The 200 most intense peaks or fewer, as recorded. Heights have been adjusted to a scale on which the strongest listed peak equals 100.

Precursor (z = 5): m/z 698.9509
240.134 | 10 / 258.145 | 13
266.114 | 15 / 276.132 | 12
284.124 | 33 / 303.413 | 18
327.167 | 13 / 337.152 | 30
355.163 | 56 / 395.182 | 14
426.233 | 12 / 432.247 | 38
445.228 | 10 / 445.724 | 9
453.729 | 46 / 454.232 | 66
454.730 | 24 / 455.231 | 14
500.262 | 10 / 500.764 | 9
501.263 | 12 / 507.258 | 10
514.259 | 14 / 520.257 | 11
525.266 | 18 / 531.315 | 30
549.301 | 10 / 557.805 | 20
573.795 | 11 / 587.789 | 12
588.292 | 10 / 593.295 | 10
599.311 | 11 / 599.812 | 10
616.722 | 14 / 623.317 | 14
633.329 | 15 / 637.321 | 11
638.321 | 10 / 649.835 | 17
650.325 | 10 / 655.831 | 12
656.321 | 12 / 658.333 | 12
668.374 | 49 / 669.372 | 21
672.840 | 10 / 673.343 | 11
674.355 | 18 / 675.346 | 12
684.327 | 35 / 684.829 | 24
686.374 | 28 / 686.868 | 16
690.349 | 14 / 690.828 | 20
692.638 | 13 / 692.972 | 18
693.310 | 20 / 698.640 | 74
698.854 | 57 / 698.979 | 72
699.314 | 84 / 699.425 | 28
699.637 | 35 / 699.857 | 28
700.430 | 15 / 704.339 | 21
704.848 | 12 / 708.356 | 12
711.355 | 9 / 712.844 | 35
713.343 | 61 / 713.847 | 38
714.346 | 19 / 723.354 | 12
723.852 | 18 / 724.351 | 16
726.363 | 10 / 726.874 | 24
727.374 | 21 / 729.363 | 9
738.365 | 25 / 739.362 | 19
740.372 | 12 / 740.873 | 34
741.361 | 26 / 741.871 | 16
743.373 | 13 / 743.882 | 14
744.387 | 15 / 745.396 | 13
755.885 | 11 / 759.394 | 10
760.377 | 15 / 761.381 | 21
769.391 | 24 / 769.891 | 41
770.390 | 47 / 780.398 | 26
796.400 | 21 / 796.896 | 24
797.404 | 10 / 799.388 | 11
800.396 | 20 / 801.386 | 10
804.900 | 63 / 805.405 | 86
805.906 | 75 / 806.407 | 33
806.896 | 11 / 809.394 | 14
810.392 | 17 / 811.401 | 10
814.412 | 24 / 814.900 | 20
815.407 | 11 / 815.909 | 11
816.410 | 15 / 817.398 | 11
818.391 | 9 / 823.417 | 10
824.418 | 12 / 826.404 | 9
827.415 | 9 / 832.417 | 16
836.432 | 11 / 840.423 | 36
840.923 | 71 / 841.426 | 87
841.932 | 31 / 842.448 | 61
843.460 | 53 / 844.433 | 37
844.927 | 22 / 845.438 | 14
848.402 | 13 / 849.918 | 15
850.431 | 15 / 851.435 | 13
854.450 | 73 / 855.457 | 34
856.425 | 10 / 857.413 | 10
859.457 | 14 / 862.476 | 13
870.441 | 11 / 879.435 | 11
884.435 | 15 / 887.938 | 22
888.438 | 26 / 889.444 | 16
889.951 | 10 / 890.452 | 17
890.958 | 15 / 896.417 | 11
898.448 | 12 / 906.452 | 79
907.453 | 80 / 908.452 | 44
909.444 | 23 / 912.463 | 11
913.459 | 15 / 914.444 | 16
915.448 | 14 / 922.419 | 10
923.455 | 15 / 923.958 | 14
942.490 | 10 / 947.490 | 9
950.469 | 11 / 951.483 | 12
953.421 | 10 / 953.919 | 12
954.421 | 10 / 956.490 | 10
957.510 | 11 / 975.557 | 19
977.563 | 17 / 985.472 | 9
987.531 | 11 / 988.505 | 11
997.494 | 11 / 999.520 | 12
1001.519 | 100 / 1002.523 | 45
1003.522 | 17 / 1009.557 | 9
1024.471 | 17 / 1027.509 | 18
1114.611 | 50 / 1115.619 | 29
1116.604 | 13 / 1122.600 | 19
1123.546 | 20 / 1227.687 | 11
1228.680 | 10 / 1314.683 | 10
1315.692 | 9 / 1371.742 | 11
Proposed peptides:
1. EATAVAWHPVHEGLFASGGSDGSLLFWHVGVEK 90%
Mass error: +2.2 ppm | Bonds covered: 16 of 32 | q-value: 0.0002 | Neutral mass: 3489.718 Da | Residues whose order the peaks leave open: E1-W7, H8-V10, H11-L14, G22-S23, G30-K33
Marked peaks: 1001.52 [y8], 854.45 [y7], 454.23 [b5-18], 355.16 [b4-18], 1114.61 [y9], 668.37 [y6], 1002.52 [y8 13C], 432.25 [y4], 844.43 [y16^2], 684.33 [b13-18^2], 855.46 [y7 13C], 740.87 [b14-18^2], 284.12 [b3-18], 531.32 [y5], 1115.62 [y9 13C], 686.37 [y12^2], 888.44 [y17^2 13C], 814.41 [b15-18^2], 684.83 [b13-18^2 13C], 887.94 [y17^2], 844.93 [y16^2 13C], 669.37 [y6 13C], 557.81 [y9^2], 525.27 [y14^3], 810.39 [y23^3], 1003.52 [y8 13C2], 914.44 [y18-18^2], 923.46 [y18^2], 744.39 [y13^2 13C], 849.92 [b16-18^2], 455.23 [b5-18 13C], 395.18 [internal AWH], 923.96 [y18^2 13C], 743.88 [y13^2], 258.15 [y2-18], 848.40 [b8-18], 501.26 [y8^2], 836.43 [y7-18], 950.47 [b19-18^2], 1227.69 [y10], 806.90 [y15-18^2], 879.44 [y17-17^2], 1371.74 [y12], 823.42 [b15^2], 1228.68 [y10 13C], 500.26 [b14^3], 549.30 [y9-17^2], 729.36 [b7], 711.36 [b7-18]

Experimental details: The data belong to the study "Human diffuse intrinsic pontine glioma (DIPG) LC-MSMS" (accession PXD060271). The sample is from Homo sapiens. Cleaved with trypsin. Mass spectrometer Q Exactive HF, fragmentation HCD.